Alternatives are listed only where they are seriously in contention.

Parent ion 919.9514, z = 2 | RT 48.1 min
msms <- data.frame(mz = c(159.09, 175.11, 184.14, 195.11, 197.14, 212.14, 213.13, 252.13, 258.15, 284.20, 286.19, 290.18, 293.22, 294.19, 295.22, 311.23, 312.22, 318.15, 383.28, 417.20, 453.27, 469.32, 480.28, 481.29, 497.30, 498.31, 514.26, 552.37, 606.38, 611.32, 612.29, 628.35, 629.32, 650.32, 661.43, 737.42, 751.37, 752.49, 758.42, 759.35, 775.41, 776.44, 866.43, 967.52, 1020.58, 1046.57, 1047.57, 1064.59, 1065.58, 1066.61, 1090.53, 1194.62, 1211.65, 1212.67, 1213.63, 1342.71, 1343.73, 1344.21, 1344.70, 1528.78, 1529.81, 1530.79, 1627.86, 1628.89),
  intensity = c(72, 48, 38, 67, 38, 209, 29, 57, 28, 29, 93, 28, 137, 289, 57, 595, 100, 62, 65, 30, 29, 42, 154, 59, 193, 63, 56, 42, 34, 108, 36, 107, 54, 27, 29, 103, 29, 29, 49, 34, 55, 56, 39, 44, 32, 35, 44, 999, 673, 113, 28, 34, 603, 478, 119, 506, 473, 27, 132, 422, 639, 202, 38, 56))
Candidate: NPVWMFPTESTNFLR, 99%
Modifications: none; Intensity explained: 75%; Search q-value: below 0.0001; Protein match: Glycosyl transferase family 2 (Nmar_0444, A9A5E1); Position in protein: 585-599; Taxon: Nitrosopumilus maritimus; Order not fixed by the main ion series: N1-P2, T11-L14
Assigned peaks: {"175.11": "y1 +R", "650.32": "y5", "737.42": "y6 +S", "866.43": "y7 +E", "967.52": "y8 +T", "1064.59": "y9 +P", "1211.65": "y10 +F", "606.38": "y10^2+", "1342.71": "y11 +M", "1528.78": "y12 +W", "1627.86": "y13 +V", "212.14": "b2 +NP", "311.23": "b3 +V", "497.30": "b4 +W", "628.35": "b5 +M", "775.41": "b6 +F", "1046.57": "y9-H2O", "1047.57": "y9-NH3", "1194.62": "y10-NH3", "195.11": "b2-NH3", "293.22": "b3-H2O", "294.19": "b3-NH3", "480.28": "b4-NH3", "611.32": "b5-NH3", "758.42": "b6-NH3", "184.14": "a2", "469.32": "a4", "159.09": "immonium W", "481.29": "b4-NH3 isotope", "498.31": "b4 isotope", "612.29": "b5-NH3 isotope", "629.32": "b5 isotope", "1065.58": "y9 isotope", "1212.67": "y10 isotope", "1343.73": "y11 isotope"}

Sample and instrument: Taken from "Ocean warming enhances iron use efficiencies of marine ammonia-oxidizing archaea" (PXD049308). In terms of species, the sample is from Nitrosopumilus maritimus SCM1. Mid-exponential cells; proteins extracted by modified bead-beating method, trypsin digested; LC-MS/MS on Dionex nanoLC coupled to Thermo Orbitrap Fusion. enzyme=trypsin. Spectra from Orbitrap Fusion. The fragment scans are low resolution (about ±0.5 m/z).